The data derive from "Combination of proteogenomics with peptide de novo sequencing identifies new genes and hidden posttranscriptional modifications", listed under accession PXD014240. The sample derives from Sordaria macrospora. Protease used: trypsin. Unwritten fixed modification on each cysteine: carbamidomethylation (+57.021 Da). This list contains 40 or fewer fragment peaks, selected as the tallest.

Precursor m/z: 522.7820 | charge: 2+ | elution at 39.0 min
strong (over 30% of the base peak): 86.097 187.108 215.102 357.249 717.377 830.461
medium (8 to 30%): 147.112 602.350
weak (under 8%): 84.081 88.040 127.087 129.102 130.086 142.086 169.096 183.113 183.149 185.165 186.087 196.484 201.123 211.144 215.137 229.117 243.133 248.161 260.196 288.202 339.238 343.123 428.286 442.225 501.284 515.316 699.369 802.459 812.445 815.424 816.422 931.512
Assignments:
m/z 84.081: Imm-K-NH3
m/z 86.097: Imm-L/I
m/z 88.040: a1
m/z 129.102: y1-H2O
m/z 130.086: y1-NH3
m/z 147.112: y1
m/z 169.096: internal AP
m/z 183.149: internal PL-CO
m/z 187.108: a2
m/z 201.123: internal LD-CO
m/z 211.144: internal PL
m/z 215.102: b2
m/z 229.117: internal LD
m/z 260.196: y2
m/z 339.238: y3-H2O
m/z 357.249: y3
m/z 428.286: y4
m/z 515.316: y5
m/z 602.350: y6
m/z 699.369: y7-H2O
m/z 717.377: y7
m/z 812.445: y8-H2O
m/z 830.461: y8
Leading candidate: DVLDSSAPLK
Confidence: firm, 99%
Modifications: none
Monoisotopic mass: 1043.5499 Da
Mass error: -0.4 ppm
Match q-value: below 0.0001
Source protein: TFIID subunit TAF5 NTD2 domain-containing protein (SMACR_04450, A0A8S8ZYJ8)
Taxon: Sordaria macrospora
Measured neutral mass: 1043.549 Da
Order not shown by the fragments: D1-V2